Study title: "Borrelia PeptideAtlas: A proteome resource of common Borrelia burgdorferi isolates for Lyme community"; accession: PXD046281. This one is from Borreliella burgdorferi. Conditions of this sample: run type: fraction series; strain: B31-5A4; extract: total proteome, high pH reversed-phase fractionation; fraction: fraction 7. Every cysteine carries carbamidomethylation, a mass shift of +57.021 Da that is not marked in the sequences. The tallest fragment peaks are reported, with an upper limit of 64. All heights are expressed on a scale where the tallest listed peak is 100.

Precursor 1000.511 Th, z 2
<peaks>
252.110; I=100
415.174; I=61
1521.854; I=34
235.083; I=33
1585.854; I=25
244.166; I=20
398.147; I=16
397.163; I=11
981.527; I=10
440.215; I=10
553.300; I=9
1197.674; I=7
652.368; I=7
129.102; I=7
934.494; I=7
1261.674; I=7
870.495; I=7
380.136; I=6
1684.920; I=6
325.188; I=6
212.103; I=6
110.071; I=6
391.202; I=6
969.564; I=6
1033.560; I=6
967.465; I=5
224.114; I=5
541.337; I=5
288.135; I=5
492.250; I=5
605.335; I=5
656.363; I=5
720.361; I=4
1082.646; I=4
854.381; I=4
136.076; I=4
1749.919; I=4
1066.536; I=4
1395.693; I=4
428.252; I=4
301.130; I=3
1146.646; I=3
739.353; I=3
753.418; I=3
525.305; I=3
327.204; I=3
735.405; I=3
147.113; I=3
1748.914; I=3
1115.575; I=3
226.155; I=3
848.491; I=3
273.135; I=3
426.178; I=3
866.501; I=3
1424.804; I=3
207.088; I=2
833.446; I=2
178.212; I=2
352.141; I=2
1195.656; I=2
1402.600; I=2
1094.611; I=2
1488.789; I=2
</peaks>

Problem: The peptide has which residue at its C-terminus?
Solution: Lysine, symbol K.

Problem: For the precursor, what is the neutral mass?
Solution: With 1.00728 as the proton mass, (m/z − 1.00728) × 2 = 1999.007 Da.

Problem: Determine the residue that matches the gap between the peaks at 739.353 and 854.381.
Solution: Gap of 115.028 observed, consistent with residue mass 115.027 for aspartate (D).

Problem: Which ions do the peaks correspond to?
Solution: 147.11 [y(1) +K], 244.17 [y(2) +P], 391.20 [y(3) +M[+15.9949]], 492.25 [y(4) +T], 605.34 [y(5) +I], 720.36 [y(6) +D], 833.45 [y(7) +L], 934.49 [y(8) +T], 1033.56 [y(9) +V], 1146.65 [y(10) +I], 1261.67 [y(11) +D], 1488.79 [y(13) +NI], 1585.85 [y(14) +P], 1748.91 [y(15) +Y], 252.11 [b(2) +NH], 415.17 [b(3) +Y], 739.35 [b(6) +PNI], 854.38 [b(7) +D], 967.47 [b(8) +I], 1066.54 [b(9) +V], 1395.69 [b(12) +TLD], 129.10 [y(1)-H2O], 226.16 [y(2)-H2O], 327.20 [y(3)-CH4SO], 428.25 [y(4)-CH4SO], 541.34 [y(5)-CH4SO], 656.36 [y(6)-CH4SO], 870.50 [y(8)-CH4SO], 969.56 [y(9)-CH4SO], 1082.65 [y(10)-CH4SO], 1197.67 [y(11)-CH4SO], 1424.80 [y(13)-CH4SO], 1521.85 [y(14)-CH4SO], 1684.92 [y(15)-CH4SO], 235.08 [b(2)-NH3], 397.16 [b(3)-H2O], 398.15 [b(3)-NH3], 224.11 [a(2)], 212.10 [int. PN], 273.14 [int. HY-CO], 301.13 [int. HY], 325.19 [int. PNI], 440.22 [int. PNID], 553.30 [int. PNIDI], 652.37 [int. PNIDIV], 110.07 [Imm-H], 136.08 [Imm-Y], 1749.92 [y(15) iso1]

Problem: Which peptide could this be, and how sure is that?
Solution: NHYPNIDIVTLDITM[+15.9949]PK, probability 99%

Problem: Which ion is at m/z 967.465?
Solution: mz=967.465; ion=b(8); description=the first 8 residues (NHYPNIDI), charge 1+